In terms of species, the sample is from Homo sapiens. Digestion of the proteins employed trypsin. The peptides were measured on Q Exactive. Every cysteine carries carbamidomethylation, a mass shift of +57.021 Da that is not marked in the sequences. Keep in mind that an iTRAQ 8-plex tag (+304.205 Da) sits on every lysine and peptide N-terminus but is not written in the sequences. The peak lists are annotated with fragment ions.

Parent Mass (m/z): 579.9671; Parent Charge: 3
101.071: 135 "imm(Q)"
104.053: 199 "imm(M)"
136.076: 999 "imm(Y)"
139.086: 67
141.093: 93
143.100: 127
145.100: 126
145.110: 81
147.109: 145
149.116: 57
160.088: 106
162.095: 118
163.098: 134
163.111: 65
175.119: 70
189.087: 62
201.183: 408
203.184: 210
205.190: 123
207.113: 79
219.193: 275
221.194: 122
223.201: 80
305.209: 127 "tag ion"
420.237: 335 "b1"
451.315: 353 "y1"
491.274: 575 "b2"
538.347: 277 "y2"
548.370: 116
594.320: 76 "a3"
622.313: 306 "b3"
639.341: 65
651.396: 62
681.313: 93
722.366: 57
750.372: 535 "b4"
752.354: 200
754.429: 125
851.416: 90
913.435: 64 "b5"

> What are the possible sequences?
{"DAMQYASESK": "confident"}